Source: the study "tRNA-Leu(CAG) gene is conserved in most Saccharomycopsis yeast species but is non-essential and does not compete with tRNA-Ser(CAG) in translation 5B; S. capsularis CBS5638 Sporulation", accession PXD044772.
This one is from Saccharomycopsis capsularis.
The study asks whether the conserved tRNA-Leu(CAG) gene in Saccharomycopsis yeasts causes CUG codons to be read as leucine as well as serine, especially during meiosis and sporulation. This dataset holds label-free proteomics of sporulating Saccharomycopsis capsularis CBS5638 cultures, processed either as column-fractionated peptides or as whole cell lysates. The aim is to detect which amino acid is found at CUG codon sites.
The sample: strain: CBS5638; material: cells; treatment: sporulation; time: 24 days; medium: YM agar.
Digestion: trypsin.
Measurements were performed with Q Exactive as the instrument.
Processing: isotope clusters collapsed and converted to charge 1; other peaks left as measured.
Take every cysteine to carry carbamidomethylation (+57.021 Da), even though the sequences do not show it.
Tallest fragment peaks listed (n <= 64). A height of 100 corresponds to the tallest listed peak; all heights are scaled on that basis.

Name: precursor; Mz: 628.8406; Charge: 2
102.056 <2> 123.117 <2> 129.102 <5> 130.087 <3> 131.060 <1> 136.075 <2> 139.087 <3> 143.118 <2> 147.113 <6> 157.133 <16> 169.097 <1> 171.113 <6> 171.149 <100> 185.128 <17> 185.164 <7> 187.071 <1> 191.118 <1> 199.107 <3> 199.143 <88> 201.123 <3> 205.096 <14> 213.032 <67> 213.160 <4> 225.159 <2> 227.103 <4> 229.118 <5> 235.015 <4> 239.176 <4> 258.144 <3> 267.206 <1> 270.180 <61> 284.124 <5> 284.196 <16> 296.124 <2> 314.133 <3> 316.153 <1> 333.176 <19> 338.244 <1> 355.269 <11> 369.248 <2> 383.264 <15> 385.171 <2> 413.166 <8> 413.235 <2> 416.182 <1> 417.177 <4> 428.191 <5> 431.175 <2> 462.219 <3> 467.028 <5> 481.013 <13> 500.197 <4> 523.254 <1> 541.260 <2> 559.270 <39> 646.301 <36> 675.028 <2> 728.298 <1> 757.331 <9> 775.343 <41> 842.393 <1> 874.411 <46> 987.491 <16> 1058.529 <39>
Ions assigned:
171.149  a_2
199.143  b_2
270.180  b_3
874.411  y_8
775.343  y_7
1058.529  y_10
559.270  y_5
646.301  y_6
333.176  y_3
185.128  internal-AL
987.491  y_9
157.133  internal-AL-CO
284.196  internal-VAL
383.264  b_4
355.269  a_4
757.331  y_7-H2O
413.166  internal-PEGE
185.164  internal-LV-CO
147.113  y_1
171.113  internal-VA
129.102  y_1-H2O
284.124  internal-PEG
229.118  internal-VE
227.103  internal-PE
213.160  internal-LV
199.107  internal-PE-CO
462.219  y_4
258.144  y_2-H2O
130.087  y_1-NH3
314.133  internal-ESP
201.123  internal-VE-CO
296.124  internal-ESP-H2O
143.118  internal-VA-CO
541.260  y_5-H2O
413.235  internal-ALVE
102.056  imm E
316.153  y_3-NH3
187.071  internal-EG
Interpretation: VVALVESPEGEK (prob. 0.99)
Mods: none | Theoretical neutral mass: 1255.6660 Da | Precursor error: +0.5 ppm | Matched intensity: 81% | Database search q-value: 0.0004 | Observed mass: 1255.667 Da | Order taken from the database: G10-E11